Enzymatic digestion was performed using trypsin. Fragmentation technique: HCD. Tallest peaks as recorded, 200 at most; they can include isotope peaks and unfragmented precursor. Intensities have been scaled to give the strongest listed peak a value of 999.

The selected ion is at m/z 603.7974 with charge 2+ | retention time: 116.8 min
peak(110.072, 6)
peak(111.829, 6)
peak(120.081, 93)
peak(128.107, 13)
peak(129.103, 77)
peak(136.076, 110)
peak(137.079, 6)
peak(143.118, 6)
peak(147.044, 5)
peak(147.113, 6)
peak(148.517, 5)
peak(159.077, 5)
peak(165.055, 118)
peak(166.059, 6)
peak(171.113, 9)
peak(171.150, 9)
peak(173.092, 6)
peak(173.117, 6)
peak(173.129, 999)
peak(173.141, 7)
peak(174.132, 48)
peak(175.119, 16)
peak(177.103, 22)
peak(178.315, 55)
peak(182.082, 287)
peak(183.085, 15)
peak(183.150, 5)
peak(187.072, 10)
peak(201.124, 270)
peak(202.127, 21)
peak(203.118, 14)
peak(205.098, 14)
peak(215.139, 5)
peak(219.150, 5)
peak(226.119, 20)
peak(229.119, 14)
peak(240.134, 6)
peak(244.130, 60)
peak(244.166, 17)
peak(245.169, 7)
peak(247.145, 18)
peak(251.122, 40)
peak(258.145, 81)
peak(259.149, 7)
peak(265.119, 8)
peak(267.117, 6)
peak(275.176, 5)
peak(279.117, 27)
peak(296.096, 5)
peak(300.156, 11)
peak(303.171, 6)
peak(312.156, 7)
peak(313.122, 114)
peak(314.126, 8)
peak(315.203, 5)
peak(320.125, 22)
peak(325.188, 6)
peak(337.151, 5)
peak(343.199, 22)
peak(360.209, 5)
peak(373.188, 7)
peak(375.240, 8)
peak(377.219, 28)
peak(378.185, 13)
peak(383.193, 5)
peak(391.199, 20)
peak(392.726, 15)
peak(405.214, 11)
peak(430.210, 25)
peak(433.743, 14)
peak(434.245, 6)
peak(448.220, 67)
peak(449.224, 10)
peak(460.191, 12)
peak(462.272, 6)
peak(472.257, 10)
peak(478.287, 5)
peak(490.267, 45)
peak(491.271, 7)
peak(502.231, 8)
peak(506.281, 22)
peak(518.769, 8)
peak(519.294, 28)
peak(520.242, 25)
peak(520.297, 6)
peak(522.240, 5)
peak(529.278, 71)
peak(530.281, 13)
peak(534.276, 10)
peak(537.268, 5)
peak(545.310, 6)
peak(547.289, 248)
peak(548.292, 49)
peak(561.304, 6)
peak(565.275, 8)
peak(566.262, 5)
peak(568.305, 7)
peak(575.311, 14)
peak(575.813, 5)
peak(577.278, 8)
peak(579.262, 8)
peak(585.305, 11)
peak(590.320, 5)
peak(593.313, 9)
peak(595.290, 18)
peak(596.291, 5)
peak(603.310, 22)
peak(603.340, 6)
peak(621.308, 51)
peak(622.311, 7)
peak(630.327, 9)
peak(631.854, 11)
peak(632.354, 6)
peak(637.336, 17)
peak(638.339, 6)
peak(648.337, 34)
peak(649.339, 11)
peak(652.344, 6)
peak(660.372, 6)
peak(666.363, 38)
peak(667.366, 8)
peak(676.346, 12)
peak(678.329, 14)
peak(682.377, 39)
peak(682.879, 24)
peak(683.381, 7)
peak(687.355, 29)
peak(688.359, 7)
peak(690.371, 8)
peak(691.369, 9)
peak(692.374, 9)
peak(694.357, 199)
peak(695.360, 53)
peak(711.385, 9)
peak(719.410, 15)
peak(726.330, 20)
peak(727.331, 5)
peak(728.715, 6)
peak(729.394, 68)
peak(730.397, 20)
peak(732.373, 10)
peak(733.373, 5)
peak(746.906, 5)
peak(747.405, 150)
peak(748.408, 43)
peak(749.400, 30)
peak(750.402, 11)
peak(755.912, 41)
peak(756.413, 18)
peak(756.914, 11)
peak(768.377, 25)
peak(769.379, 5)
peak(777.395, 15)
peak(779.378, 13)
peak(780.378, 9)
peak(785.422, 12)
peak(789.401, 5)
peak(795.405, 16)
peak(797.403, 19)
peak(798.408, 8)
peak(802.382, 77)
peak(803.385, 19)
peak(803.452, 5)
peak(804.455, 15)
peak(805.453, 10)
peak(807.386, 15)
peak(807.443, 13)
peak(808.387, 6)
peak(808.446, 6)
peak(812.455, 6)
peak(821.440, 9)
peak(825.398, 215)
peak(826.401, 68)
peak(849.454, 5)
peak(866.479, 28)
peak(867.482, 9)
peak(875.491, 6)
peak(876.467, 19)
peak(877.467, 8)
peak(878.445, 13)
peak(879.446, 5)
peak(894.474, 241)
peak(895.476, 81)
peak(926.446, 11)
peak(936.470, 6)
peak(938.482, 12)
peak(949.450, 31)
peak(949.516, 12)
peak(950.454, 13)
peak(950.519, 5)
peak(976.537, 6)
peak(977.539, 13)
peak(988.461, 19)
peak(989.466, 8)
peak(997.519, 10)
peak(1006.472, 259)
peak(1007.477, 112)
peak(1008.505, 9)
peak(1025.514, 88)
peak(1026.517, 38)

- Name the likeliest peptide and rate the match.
  SLGFDKVFMY
Conf.: firm, 99%
Next best: nothing close

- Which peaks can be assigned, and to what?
  - 120.081: Imm-F
- 136.076: Imm-Y
- 137.079: Imm-Y+i
- 143.118: internal LG-CO
- 171.113: internal LG
- 173.129: a(2)
- 174.132: a(2)+i
- 177.103: internal GF-CO
- 182.082: y(1)
- 183.085: y(1)+i
- 201.124: b(2)
- 202.127: b(2)+i
- 205.098: internal GF
- 219.150: internal VF-CO
- 240.134: b(3)-H2O
- 244.130: internal DK
- 247.145: internal VF
- 251.122: internal FM-CO
- 258.145: b(3)
- 259.149: b(3)+i
- 279.117: internal FM
- 313.122: y(2)
- 314.126: y(2)+i
- 320.125: internal GFD
- 343.199: internal DKV
- 375.240: internal KVF
- 377.219: a(4)
- 378.185: internal VFM
- 391.199: internal FDK
- 405.214: b(4)
- 448.220: internal GFDK
- 449.224: internal GFDK+i
- 460.191: y(3)
- 490.267: internal FDKV
- 491.271: internal FDKV+i
- 502.231: b(5)-H2O
- 506.281: internal KVFM
- 520.242: b(5)
- 595.290: precursor-NH3^2
- 630.327: b(6)-H2O
- 648.337: b(6)
- 649.339: b(6)+i
- 687.355: y(5)
- 688.359: y(5)+i
- 719.410: a(7)
- 729.394: b(7)-H2O
- 730.397: b(7)-H2O+i
- 747.405: b(7)
- 748.408: b(7)+i
- 802.382: y(6)
- 803.385: y(6)+i
- 866.479: a(8)
- 867.482: a(8)+i
- 876.467: b(8)-H2O
- 877.467: b(8)-H2O+i
- 894.474: b(8)
- 895.476: b(8)+i
- 949.450: y(7)
- 950.454: y(7)+i
- 988.461: y(8)-H2O
- 989.466: y(8)-H2O+i
- 997.519: a(9)
- 1006.472: y(8)
- 1007.477: y(8)+i
- 1025.514: b(9)
- 1026.517: b(9)+i

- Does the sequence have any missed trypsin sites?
  1 skipped, after K6.

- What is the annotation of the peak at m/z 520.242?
  The peak at m/z 520.242 is b(5): the first 5 residues (SLGFD), charge 1+.

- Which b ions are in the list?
  b2, b3, b4, b5, b6, b7, b8 and b9.

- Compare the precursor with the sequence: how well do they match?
  The error is +1.0 ppm, given a calculated m/z of 603.7968.